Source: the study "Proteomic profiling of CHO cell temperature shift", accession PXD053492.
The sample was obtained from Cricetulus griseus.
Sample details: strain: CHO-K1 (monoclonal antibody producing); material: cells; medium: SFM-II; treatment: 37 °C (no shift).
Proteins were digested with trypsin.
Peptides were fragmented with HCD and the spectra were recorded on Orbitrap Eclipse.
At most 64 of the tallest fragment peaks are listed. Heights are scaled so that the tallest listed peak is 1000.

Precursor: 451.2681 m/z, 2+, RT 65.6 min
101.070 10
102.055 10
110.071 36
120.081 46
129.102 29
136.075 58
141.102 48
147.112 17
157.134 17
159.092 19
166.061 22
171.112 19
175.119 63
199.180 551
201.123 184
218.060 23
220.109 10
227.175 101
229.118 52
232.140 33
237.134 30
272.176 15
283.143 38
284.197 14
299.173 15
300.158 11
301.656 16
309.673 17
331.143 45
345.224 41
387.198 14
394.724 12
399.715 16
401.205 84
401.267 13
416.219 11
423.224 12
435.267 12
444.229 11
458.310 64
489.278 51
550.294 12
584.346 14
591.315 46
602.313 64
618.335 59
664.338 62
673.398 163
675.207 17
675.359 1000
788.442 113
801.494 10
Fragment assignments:
m/z 175.119: y1 +R
m/z 232.140: y2 +G
m/z 345.224: y3 +I
m/z 458.310: y4 +I
m/z 618.335: y5 +C[Carbamidomethyl]
m/z 309.673: y5^2+
m/z 675.359: y6 +G
m/z 788.442: y7 +I
m/z 394.724: y7^2+
m/z 227.175: b2 +LI
m/z 284.197: b3 +G
m/z 444.229: b4 +C[Carbamidomethyl]
m/z 199.180: a2
m/z 171.112: internal-IG
m/z 218.060: internal-GC[Carbamidomethyl]
m/z 331.143: internal-IGC[Carbamidomethyl]
Assignment: LIGC[Carbamidomethyl]IIGR
How sure: near certain
Modified residues: carbamidomethylation on C4 | Matched intensity: 63% | Precursor neutral mass: 900.522 Da | Peptide ends: one end was not made by the enzyme | Order not fixed by the main ion series: none